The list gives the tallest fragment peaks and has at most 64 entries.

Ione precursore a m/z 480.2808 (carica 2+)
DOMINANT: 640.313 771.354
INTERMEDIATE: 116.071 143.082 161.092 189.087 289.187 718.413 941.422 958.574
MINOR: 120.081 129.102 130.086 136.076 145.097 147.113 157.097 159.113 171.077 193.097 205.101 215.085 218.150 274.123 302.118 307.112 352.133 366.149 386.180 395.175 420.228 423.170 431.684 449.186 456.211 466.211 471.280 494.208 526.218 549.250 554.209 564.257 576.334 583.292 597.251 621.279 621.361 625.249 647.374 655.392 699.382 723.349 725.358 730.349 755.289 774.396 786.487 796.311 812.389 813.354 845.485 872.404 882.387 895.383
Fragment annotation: y1-H2O 129.102, y1-NH3 130.086, y1 147.113, y2 218.150, y3 289.187, p-H2O++ 471.280, y6 576.334, y7 647.374, y8 718.413
Peptide matches:
1. AGIAASSIAAK | 90%
PTMs: none; Calculated monoisotopic mass: 958.5447 Da; Mass error: +2.4 ppm; Intensity explained: 14%; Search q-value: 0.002
Probably co-isolated: STMGYMAAK [z=2] - b2 189.087, y4 420.228, y5 583.292, y6 640.313, y7 771.354, y8 872.404

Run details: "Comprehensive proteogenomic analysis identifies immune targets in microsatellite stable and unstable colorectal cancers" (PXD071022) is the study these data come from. Origin (species): Homo sapiens. Sample conditions: material: primary tumor tissue (colon); clinical group: gastrointestinal stromal tumor; extract: HLA class I peptides (W6/32 immunoprecipitation). The analysis was done without digesting the sample with a protease. The instrument was Orbitrap Ascend.